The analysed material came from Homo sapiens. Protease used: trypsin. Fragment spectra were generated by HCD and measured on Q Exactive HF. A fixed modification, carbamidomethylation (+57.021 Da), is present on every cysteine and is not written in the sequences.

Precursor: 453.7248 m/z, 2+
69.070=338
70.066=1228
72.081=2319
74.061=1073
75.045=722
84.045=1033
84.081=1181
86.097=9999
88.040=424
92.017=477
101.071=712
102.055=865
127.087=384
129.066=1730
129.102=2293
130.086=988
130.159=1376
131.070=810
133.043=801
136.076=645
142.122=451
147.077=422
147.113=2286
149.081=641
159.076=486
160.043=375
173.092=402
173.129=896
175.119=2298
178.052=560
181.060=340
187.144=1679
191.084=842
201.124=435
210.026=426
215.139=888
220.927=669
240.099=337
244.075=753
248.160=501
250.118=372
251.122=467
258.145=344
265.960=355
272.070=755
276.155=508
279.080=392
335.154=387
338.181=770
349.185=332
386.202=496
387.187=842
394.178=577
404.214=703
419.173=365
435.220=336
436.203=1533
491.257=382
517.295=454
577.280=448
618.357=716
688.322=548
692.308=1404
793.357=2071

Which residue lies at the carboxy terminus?
K = lysine.

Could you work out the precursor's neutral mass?
Evaluating 2 × (m/z − 1.00728) gives 905.435 Da.

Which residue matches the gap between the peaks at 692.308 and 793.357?
gap=101.049; residue=threonine (T); residue mass=101.048

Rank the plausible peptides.
ITDEEATK
Estimated confidence: 95%

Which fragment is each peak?
74.06: T immonium, 84.05: E-18 immonium, 84.08: K-17 immonium, 86.10: L/I immonium, 88.04: D immonium, 102.06: E immonium, 129.10: y1-18, 130.09: y1-17, 147.11: y1, 187.14: a2, 215.14: b2, 248.16: y2, 577.28: y5, 692.31: y6, 793.36: y7

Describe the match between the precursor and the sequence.
Theory gives m/z 453.7244; the error is then +0.9 ppm.

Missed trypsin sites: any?
Missed sites: 0.